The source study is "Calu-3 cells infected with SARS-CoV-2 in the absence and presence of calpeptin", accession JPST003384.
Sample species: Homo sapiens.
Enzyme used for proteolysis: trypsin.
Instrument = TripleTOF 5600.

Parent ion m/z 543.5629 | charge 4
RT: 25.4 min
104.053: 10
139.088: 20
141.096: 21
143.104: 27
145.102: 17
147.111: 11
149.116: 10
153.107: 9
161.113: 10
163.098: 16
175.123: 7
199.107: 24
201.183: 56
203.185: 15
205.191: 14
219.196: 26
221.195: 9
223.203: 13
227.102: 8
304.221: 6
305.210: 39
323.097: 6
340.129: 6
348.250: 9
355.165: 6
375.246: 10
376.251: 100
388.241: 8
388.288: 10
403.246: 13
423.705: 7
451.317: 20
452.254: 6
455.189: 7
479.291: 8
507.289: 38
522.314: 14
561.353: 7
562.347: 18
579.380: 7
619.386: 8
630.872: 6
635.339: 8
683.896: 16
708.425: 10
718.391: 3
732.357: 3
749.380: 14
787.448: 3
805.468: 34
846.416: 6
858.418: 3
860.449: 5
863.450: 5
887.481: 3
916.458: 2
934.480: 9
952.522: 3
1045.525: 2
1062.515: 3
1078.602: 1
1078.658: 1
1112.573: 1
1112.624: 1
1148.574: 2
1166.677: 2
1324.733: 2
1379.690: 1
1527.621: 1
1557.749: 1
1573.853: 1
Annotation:
* 451.32 = y1
* 579.38 = y2
* 708.43 = y3
* 805.47 = y4
* 403.25 = y4(2+)
* 619.39 = y5(2+)
* 376.25 = b1
* 507.29 = b2
* 635.34 = b3
* 749.38 = b4
* 863.45 = b5
* 934.48 = b6
* 683.90 = b7(2+)
* 562.35 = y2-17
* 787.45 = y4-18
* 732.36 = b4-17
* 846.42 = b5-17
* 916.46 = b6-18
* 348.25 = a1
* 479.29 = a2
* 199.11 = int(PE-28)
* 227.10 = int(PE)
* 355.17 = int(PEQ)
* 104.05 = imm. M
Candidate sequences:
* [iTRAQ8plex]-AMQNNAK[iTRAQ8plex]PEQK[iTRAQ8plex] - very high, 99%
Mods: an iTRAQ 8-plex tag on the N-terminus, an iTRAQ 8-plex tag on K7 and an iTRAQ 8-plex tag on K11; Calculated monoisotopic mass: 2170.2297 Da; Precursor error: -3.3 ppm; Explained intensity: 46%; Bond coverage: 10 of 10; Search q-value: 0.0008; From protein: Proteasomal ubiquitin receptor ADRM1 (ADRM1, Q16186); Location: 380-390; Species: Homo sapiens; Observed mass: 2170.222 Da; Stretches of unproven order: none